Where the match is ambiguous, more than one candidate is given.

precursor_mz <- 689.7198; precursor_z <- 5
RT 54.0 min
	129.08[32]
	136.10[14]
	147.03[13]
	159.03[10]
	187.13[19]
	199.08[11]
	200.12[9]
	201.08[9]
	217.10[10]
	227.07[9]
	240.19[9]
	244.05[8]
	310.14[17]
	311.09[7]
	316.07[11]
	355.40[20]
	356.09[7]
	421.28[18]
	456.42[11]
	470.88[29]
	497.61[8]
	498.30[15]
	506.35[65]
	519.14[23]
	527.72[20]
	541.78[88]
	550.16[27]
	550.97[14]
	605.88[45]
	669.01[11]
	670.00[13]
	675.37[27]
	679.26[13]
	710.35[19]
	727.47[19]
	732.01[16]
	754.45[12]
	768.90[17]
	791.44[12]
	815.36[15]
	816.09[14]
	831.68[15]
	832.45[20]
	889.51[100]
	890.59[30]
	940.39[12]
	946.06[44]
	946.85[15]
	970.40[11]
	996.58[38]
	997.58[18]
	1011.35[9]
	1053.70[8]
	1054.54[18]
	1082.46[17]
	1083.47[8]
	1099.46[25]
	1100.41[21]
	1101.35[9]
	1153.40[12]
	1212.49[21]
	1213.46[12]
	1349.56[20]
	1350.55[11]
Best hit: KEDAEHMVAAQQDTLDAEIHIETENQGMYK 0.99
Modified residues: none; Precursor mass error: +0.5 ppm; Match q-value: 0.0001; Protein: Brefeldin A-inhibited guanine nucleotide-exchange protein 2 (Arfgef2, A2A5R2); Organism: Mus musculus; Observed mass: 3443.563 Da; Stretches of unproven order: K1-D3, A4-H6, D16-E18, T23-Q26, G27-M28
Fragment matches: y1-H2O (129.08) | immonium Y (136.10) | y1 (147.03) | b3++ (187.13) | b2-H2O (240.19) | y2 (310.14) | b3-NH3 (356.09) | b7++ (421.28) | b8++ (470.88) | y4 (498.30) | b9++ (506.35) | b10++ (541.78) | b11++ (605.88) | b12++ (670.00) | y11++ (675.37) | b6 (710.35) | b13++ (727.47) | y12++ (732.01) | y15++ (889.51) | b8 (940.39) | y16++ (946.06) | y8 (970.40) | y17++ (996.58) | b9 (1011.35) | b10 (1082.46) | b10 13C (1083.47) | y9 (1099.46) | y9 13C (1100.41) | y10 (1212.49) | y10 13C (1213.46) | y11 (1349.56) | y11 13C (1350.55)

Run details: Material from Mus musculus was analysed. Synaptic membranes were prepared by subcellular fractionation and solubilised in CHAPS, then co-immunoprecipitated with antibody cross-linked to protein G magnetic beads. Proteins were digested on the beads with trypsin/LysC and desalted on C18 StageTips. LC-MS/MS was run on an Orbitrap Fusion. Recorded for this sample: strain: Swiss; material: brain synaptic membrane fraction; time: postnatal day 15; extract: co-immunoprecipitation, on-bead tryptic digest. The protease used was trypsin. Instrument: Orbitrap Fusion, HCD. Low-resolution MS/MS; allow 0.5 m/z on fragment masses.